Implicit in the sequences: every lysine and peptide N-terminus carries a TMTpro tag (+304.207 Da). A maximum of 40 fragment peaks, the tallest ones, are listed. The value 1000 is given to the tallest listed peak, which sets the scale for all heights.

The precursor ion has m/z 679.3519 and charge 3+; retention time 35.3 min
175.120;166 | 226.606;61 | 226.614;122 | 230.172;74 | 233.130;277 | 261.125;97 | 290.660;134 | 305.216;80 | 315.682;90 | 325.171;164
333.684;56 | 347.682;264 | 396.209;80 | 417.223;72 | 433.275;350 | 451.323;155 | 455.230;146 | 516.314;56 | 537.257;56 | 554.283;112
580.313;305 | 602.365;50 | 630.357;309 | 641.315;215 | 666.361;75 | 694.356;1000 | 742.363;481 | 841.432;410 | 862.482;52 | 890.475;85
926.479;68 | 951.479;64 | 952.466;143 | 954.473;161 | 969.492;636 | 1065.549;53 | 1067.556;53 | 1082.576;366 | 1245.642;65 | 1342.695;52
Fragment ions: [(175.120, "y(1)"), (417.223, "y(3)"), (554.283, "y(4)"), (641.315, "y(5)"), (742.363, "y(6)"), (841.432, "y(7)"), (969.492, "y(8)"), (1082.576, "y(9)"), (1245.642, "y(10)"), (1342.695, "y(11)"), (433.275, "b(1)"), (580.313, "b(2)"), (694.356, "b(3)"), (954.473, "b(5)"), (1067.556, "b(6)"), (537.257, "y(4)-NH3"), (951.479, "y(8)-H2O"), (952.466, "y(8)-NH3"), (1065.549, "y(9)-NH3"), (516.314, "b(2)-CH4SO"), (630.357, "b(3)-CH4SO"), (890.475, "b(5)-CH4SO"), (666.361, "a(3)"), (926.479, "a(5)"), (233.130, "internal PY-CO"), (261.125, "internal PY"), (305.216, "cleaved tag")]
ID: QM(ox)NPYIQVTSHQNR
Probability: 99%
Precursor error: +5.3 ppm | Matched intensity: 80% | Protein: Ubiquitin-like modifier-activating enzyme 1 (Uba1, Q02053) | Residues whose order the peaks leave open: Q12-N13

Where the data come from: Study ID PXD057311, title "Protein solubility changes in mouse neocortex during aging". The sample was obtained from Mus musculus. The study examines how protein solubility changes in mouse neocortex during aging, profiling the insoluble proteome (insolubilome) as a readout of proteostasis. Neocortex tissue fractions from mice of different ages were labelled with 18-plex TMT, pooled and fractionated, so every run contains all conditions. The sample: run type: fraction series; material: neocortex; fraction: basic pH fraction 64. The protease used was trypsin. Measured on Orbitrap Exploris 480 (HCD).